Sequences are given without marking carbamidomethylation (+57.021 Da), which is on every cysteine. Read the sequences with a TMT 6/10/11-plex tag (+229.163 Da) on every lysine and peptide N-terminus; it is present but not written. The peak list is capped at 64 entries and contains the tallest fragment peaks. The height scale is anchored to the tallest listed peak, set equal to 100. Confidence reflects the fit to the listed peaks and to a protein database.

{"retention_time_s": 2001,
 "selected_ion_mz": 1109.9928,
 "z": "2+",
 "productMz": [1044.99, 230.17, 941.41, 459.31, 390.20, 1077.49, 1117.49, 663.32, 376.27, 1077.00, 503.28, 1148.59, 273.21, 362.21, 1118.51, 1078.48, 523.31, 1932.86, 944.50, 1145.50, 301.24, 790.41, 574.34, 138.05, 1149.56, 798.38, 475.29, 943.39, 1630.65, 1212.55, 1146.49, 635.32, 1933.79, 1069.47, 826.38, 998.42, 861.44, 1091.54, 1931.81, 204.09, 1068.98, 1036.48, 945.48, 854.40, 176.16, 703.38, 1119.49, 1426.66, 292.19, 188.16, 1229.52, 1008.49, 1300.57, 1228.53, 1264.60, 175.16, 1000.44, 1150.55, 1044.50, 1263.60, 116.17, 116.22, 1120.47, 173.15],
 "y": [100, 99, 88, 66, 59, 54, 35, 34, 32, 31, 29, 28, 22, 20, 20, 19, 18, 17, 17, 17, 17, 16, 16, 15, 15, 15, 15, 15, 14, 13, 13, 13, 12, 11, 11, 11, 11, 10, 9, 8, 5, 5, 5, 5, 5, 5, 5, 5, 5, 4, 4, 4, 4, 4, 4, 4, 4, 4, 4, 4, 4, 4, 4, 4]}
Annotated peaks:
mz,ion
230.17,intact tag
362.21,a1
376.27,y1
390.20,b1
459.31,y2-CH4SO
475.29,a2
503.28,b2
523.31,y2
574.34,y3-CH4SO
635.32,a3
663.32,b3
798.38,a4
826.38,b4
854.40,y5-H2O
941.41,b5
998.42,b6
1117.49,a7
1145.50,b7
Putative IDs:
#1 CLCYDGFMASM(ox)DM(ox)K, probability 0.70
#2 CLCYDGFM(ox)ASMDM(ox)K, probability 0.30
These differ only in where the modification sits.
Source protein: Fibrillin-2 (FBN2, P35556) | Position in protein: 1308-1321 | Protein's organism: Homo sapiens

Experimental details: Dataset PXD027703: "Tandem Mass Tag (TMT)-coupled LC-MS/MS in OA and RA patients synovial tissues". This sample is of Homo sapiens origin. Digestion enzyme: trypsin. Mass spectrometer Q Exactive, fragmentation HCD.